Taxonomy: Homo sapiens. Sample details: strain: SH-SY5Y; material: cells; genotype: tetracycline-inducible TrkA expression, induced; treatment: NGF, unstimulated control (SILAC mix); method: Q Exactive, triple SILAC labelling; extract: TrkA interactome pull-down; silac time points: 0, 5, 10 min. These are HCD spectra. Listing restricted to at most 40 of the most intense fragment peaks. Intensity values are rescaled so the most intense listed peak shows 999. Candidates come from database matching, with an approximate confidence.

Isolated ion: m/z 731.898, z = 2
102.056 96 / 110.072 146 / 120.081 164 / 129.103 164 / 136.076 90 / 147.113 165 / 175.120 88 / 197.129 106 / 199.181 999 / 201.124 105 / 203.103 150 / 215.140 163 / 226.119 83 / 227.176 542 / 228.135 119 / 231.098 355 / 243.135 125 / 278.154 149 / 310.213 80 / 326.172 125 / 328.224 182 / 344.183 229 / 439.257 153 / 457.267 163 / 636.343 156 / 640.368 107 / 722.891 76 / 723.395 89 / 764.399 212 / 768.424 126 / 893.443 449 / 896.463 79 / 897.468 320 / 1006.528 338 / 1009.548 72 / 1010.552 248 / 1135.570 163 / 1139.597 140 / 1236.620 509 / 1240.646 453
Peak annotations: immonium E at 102.056; y1-18 at 129.103; y1 at 147.113; int LT-18 at 197.129; a2 at 199.181; int TV at 201.124; int TE-28 at 203.103; int LT at 215.140; b2 at 227.176; int TE at 231.098; int EL at 243.135; y2 at 278.154; b3-18 at 310.213; int LTE-18 at 326.172; b3 at 328.224; int LTE at 344.183; b4-18 at 439.257; b4 at 457.267; y6 at 636.343; parent-18^2 at 722.891; parent-18^2 isotope at 723.395; y7 at 764.399; y8 at 893.443; y9 at 1006.528; y10 at 1135.570; y11 at 1236.620
Best candidate: ILTELEQSATVMK
Confidence in the match: 99%
Formula: C63H111N15O22S | Monoisotopic mass: 1461.7749 Da | Share of listed intensity explained: 73% | Observed mass: 1461.781 Da